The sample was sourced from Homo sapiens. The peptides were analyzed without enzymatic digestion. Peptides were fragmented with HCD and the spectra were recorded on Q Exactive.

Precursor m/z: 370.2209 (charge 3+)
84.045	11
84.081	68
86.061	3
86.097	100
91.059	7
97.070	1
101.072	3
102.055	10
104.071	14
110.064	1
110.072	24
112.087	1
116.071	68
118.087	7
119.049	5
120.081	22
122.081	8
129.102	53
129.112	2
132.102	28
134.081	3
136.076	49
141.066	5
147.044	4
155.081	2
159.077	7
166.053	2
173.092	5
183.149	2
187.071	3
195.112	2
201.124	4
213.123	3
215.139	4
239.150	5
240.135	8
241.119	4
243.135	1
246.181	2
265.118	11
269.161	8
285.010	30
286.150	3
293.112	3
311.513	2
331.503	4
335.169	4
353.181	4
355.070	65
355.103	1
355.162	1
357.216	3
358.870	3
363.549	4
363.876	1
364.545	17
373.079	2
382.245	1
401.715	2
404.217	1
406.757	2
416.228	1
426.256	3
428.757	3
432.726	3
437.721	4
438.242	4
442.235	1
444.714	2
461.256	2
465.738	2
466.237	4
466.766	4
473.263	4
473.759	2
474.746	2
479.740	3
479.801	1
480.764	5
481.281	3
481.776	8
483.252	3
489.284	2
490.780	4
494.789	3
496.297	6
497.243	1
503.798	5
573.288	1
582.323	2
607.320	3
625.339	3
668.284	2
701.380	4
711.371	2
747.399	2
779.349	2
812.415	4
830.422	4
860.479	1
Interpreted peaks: 132.102 = y1; 269.161 = y2; 382.245 = y3; 496.297 = y4; 426.256 = y7^2+; 490.780 = y8^2+; 357.216 = b3; 489.284 = b8^2+; 607.320 = y5-NH3; 481.776 = y8-H2O^2+; 240.135 = b2-H2O; 241.119 = b2-NH3; 480.764 = b8-NH3^2+; 364.545 = precursor-NH3^3+; 84.045 = Imm-E-H2O; 84.081 = Imm-K-NH3; 86.097 = Imm-L/I; 101.072 = Imm-Q; 102.055 = Imm-E; 110.072 = Imm-H
Matches:
1. KEVKQNIHL	99%
Modified residues: none | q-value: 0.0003 | Protein match: Probable ribosome biogenesis protein RLP24 (RSL24D1, Q9UHA3) | Protein positions: 125-133 | Species: Homo sapiens | Neutral mass: 1107.641 Da | Order taken from the database: K4-Q5